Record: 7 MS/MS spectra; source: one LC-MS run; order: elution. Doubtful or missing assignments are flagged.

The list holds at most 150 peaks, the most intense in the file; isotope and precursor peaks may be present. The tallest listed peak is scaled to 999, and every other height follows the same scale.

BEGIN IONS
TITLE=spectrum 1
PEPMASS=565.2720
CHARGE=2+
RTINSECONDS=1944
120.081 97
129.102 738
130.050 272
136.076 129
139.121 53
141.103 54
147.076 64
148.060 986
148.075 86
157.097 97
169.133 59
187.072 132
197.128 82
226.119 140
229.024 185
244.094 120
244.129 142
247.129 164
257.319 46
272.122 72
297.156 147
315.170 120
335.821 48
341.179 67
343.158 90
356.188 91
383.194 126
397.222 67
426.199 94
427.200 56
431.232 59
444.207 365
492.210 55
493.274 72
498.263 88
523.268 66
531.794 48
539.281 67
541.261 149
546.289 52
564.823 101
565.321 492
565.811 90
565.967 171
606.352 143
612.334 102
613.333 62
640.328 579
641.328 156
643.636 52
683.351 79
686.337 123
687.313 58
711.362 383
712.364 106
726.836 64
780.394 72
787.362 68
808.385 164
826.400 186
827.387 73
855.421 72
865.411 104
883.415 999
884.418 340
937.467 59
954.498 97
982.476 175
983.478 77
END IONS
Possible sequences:
  KDEAPVADGVE, secure
Bond coverage: 8 of 10 | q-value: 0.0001 | Measured neutral mass: 1128.529 Da
What each peak is: 129.10: internal GV-28; 130.05: y1-18; 148.06: y1; 157.10: internal GV; 169.13: internal PV-28; 187.07: internal AD; 197.13: internal PV; 226.12: b2-18; 244.09: internal ADG; 244.13: b2; 247.13: y2; 272.12: internal DGV; 343.16: internal VADG; 356.19: b7^2; 383.19: internal PVAD; 426.20: b4-18; 427.20: b4-18 13C; 444.21: b4; 539.28: internal PVADGV; 541.26: b5; 612.33: a6; 613.33: a6 13C; 640.33: b6; 641.33: b6 13C; 686.34: y7; 711.36: b7; 712.36: b7 13C; 808.39: b8-18; 826.40: b8; 855.42: a9; 865.41: b9-18; 883.42: b9; 884.42: b9 13C; 982.48: b10; 983.48: b10 13C

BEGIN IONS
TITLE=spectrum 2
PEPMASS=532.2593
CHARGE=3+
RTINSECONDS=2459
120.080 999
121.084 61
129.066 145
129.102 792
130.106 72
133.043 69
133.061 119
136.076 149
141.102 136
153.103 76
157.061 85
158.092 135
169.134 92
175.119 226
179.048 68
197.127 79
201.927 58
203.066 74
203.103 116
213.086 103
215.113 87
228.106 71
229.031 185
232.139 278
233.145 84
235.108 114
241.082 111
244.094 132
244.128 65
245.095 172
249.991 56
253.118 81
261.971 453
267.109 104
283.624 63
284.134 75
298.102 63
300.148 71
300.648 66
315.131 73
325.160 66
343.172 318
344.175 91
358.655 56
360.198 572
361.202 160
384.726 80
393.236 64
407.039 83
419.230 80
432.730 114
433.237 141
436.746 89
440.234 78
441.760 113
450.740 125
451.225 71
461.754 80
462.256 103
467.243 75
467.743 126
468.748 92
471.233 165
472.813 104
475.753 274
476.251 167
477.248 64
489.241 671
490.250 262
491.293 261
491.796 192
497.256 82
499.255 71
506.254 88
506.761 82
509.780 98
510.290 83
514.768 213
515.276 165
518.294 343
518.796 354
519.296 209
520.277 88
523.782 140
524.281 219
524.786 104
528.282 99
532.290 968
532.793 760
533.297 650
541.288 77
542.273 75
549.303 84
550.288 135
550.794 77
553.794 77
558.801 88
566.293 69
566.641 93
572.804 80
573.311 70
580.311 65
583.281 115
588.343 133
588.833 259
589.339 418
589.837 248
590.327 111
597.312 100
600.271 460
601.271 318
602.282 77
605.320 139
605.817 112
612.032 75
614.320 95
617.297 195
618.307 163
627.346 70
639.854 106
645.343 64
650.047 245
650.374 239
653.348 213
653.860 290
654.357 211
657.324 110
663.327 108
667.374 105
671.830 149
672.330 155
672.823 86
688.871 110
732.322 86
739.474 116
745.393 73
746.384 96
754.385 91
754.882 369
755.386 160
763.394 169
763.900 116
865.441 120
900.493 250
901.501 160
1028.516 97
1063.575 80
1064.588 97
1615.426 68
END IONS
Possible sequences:
  KRMQDQLQAQDFS, probable
Bond coverage: 5 of 12 | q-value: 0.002 | Measured neutral mass: 1593.756 Da
What each peak is: 120.08: immonium F; 121.08: immonium F 13C; 235.11: y2-18; 253.12: y2; 450.74: b7^2; 506.25: b8-17^2; 514.77: b8^2; 550.29: b9^2; 550.79: b9^2 13C; 614.32: b10^2; 671.83: b11^2; 672.33: b11^2 13C
Probable co-eluting peptide: KAHEWARAIIESDQEQGR, 4+, precursor 531.77. Ions: 175.12: y1; 232.14: y2; 360.20: y3; 489.24: y4; 617.30: y5; 732.32: y6; 1063.58: b9

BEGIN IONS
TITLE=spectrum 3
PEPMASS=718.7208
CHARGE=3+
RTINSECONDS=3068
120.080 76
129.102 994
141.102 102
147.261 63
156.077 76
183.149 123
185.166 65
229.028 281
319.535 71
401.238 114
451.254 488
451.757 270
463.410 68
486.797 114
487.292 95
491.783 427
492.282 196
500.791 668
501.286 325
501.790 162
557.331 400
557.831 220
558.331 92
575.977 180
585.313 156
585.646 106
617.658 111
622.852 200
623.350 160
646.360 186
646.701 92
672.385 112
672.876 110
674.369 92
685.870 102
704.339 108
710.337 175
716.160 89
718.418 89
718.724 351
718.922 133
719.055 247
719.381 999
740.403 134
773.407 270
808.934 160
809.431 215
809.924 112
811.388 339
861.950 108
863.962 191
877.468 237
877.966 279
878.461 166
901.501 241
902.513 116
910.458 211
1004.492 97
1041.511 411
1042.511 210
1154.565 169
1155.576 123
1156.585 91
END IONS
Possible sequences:
  KC(cam)RSAGIKVIMVTGDHPITA, probable
Bond coverage: 9 of 19 | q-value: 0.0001 | Measured neutral mass: 2153.141 Da
What each peak is: 401.24: y4; 451.25: b8^2; 451.76: b8^2 13C; 491.78: b9-18^2; 492.28: b9-18^2 13C; 500.79: b9^2; 557.33: b10^2; 557.83: b10^2 13C; 558.33: b10^2 13C2; 622.85: b11^2; 623.35: b11^2 13C; 672.39: b12^2; 710.34: y7; 718.72: parent^3; 719.06: parent^3 13C; 773.41: b7; 808.93: b15^2; 809.43: b15^2 13C; 811.39: y8; 877.47: b16^2; 877.97: b16^2 13C; 878.46: b16^2 13C2; 901.50: b8; 910.46: y9; 1041.51: y10; 1042.51: y10 13C; 1154.57: y11; 1155.58: y11 13C; 1156.59: y11 13C2

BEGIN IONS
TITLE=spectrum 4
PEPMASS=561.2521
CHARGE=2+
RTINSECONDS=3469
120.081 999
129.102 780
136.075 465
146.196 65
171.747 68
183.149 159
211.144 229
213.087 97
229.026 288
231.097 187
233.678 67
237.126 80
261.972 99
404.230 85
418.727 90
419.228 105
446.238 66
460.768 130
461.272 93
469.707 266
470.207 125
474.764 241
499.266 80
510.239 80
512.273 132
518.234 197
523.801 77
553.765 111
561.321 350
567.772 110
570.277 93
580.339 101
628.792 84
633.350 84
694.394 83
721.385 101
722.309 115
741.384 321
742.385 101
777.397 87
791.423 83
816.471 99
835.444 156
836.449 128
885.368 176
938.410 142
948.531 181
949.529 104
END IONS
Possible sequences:
  KAM(ox)YPDYFA, probable
Bond coverage: 3 of 8 | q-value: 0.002 | Measured neutral mass: 1120.490 Da
What each peak is: 120.08: immonium F; 136.08: immonium Y; 237.13: y2; 446.24: b4-64; 510.24: b4; 722.31: b6; 885.37: b7

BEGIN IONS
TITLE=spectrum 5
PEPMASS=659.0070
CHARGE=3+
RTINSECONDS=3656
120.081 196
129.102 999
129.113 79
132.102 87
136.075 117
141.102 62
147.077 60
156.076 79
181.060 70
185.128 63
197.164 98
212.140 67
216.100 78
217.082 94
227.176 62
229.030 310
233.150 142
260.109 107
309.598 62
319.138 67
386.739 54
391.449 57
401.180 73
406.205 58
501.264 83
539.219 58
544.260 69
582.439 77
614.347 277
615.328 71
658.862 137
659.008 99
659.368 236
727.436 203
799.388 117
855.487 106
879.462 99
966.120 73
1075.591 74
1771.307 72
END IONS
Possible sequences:
  KTAAELLQSQGSQAGGSQTL, probable
Bond coverage: 6 of 19 | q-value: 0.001 | Measured neutral mass: 1973.999 Da
What each peak is: 132.10: y1; 212.14: b2-18; 233.15: y2; 401.18: internal QSQG; 501.26: b5; 614.35: b6; 659.01: parent^3; 727.44: b7; 799.39: b17-17^2; 855.49: b8

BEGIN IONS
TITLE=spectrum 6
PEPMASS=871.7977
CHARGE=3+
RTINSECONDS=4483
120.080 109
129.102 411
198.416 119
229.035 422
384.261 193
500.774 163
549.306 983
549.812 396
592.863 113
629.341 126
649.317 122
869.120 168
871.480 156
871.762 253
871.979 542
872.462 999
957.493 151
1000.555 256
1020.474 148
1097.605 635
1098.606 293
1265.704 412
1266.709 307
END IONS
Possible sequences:
  KSLPPAATGPGADGQPAPPWITVTRQ, uncertain
Measured neutral mass: 2612.371 Da
What each peak is: 500.77: y8^2; 549.31: y9^2; 549.81: y9^2 13C; 1000.56: y8; 1097.61: y9; 1098.61: y9 13C; 1265.70: y11; 1266.71: y11 13C

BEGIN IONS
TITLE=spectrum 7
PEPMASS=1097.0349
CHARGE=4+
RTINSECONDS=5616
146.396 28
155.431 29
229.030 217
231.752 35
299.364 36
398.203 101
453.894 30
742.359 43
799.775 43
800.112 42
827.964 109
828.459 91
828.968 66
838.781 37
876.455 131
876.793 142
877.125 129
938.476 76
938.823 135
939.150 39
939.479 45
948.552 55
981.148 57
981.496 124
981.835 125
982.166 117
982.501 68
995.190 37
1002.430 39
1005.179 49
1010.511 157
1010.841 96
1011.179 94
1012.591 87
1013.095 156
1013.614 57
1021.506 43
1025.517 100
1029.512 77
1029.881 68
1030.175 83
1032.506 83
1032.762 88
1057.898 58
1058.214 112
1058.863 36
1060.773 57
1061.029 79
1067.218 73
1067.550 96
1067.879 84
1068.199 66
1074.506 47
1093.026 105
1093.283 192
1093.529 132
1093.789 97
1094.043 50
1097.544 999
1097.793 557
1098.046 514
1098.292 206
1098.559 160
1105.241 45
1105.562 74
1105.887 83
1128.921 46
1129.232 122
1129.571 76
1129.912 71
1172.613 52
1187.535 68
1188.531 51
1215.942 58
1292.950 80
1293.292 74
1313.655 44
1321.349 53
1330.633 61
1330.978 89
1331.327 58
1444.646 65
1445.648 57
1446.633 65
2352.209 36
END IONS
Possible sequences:
  KLQNQRGGRIFLQDIKKPDC(cam)DDWESGLNAMEC(cam)ALHLE, probable
Bond coverage: 9 of 36 | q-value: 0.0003 | Measured neutral mass: 4384.110 Da
What each peak is: 398.20: y3; 742.36: y6; 827.96: b14^2; 828.46: b14^2 13C; 948.55: b16^2; 981.15: b24^3; 1002.43: y8; 1012.59: b17^2; 1013.10: b17^2 13C; 1187.54: y10; 1188.53: y10 13C; 1313.66: b22^2; 1444.65: y13; 1445.65: y13 13C

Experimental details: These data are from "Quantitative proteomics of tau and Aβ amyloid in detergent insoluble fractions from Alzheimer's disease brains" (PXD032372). This sample is of Homo sapiens origin. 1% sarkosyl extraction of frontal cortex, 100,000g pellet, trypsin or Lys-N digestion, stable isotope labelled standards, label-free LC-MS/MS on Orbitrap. Recorded for this sample: material: frontal cortex; clinical group: Alzheimer's disease. Proteins were digested with Lys-N. Which instrument and fragmentation? Orbitrap Eclipse and HCD.